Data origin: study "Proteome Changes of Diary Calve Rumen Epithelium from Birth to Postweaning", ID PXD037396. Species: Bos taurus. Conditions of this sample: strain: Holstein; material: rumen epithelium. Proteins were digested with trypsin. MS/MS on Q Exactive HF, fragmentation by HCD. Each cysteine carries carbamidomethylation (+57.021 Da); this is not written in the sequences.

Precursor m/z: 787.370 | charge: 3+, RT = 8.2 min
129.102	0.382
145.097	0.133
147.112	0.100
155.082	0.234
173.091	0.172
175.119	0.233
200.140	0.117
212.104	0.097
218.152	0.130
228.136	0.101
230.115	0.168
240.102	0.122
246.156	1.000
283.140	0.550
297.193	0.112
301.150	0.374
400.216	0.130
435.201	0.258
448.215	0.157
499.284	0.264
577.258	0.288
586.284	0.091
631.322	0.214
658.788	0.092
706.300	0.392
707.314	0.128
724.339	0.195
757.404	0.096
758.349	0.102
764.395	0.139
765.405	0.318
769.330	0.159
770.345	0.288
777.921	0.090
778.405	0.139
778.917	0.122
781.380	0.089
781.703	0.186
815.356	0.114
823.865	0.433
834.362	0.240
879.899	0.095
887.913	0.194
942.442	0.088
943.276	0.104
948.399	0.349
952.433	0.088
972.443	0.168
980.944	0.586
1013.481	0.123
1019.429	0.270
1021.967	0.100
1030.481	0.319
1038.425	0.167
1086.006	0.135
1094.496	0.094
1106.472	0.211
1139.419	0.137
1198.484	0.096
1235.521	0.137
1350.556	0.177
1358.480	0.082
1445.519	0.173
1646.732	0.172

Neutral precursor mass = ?
2359.088 Da, from (m/z − 1.00728) × 3.

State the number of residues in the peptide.
22 residues.

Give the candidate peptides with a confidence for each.
- ATQVGEKPAKDESANQEESDAR - 99%

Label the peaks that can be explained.
145.097 [a2], 155.082 [b2-H2O], 173.091 [b2], 175.119 [y1], 200.140 [internal-AK], 212.104 [internal-TQ-H2O], 228.136 [internal-QV], 230.115 [internal-TQ], 246.156 [y2], 283.140 [b3-H2O], 297.193 [internal-KPA], 301.150 [b3], 400.216 [b4], 448.215 [y4], 577.258 [y5], 586.284 [b6], 706.300 [y6], 781.703 [prec-NH3 3+], 815.356 [y15-NH3 2+], 823.865 [y15 2+], 834.362 [y7], 887.913 [y16 2+], 948.399 [y8], 952.433 [y17 2+], 972.443 [y18-NH3 2+], 980.944 [y18 2+], 1019.429 [y9], 1021.967 [y19-NH3 2+], 1030.481 [y19 2+], 1086.006 [y20-NH3 2+], 1106.472 [y10], 1235.521 [y11], 1646.732 [y15]
Another precursor seems to contribute: KSCCSCCPVGCAK [z=2] - 147.112 [y1], 218.152 [y2], 435.201 [y4], 631.322 [y6], 1358.480 [y11], 1445.519 [y12]